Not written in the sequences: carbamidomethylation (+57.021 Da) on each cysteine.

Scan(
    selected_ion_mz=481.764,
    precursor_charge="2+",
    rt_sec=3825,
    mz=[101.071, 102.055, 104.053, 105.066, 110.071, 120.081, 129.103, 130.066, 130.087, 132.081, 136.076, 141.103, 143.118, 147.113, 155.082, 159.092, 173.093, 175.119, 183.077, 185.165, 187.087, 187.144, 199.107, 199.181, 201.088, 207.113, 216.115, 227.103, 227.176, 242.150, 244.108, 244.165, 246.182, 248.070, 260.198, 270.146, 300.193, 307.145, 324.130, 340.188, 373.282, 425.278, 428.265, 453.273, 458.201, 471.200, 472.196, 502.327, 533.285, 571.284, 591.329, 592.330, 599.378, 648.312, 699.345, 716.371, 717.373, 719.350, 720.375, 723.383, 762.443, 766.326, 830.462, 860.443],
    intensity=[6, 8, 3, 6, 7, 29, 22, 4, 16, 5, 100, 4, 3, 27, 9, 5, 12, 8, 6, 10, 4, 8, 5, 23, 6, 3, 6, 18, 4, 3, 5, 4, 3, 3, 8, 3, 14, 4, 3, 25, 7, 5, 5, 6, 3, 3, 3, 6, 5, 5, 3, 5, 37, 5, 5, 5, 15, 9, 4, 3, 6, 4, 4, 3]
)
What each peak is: 147.11 y1, 260.20 y2, 373.28 y3, 502.33 y4, 599.38 y5, 300.19 y5^2, 762.44 y6, 201.09 b2, 129.10 y1-H2O, 130.09 y1-NH3, 183.08 b2-H2O, 102.06 a1, 173.09 a2, 199.11 int PE-CO, 199.18 int LI-CO, 227.10 int PE, 227.18 int LI, 340.19 int PEL, 453.27 int PELI, 136.08 imm Y
Top candidate: EAYPELIK [0.99]
Formula: C45H71N9O14 | Monoisotopic mass: 961.5120 Da | Bonds covered: 6 of 7 | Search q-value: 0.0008 | From protein: Dehydrogenase/reductase SDR family member 4 (A0A8R2AQH2) | Residues: 152-159 | Residues the ladder does not order: E1-A2

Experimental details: Derived from Bombyx mori. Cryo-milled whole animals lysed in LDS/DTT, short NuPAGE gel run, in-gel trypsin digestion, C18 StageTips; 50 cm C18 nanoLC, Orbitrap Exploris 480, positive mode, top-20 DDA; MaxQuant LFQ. Digestion was done with trypsin. Acquisition: HCD on Orbitrap Exploris 480.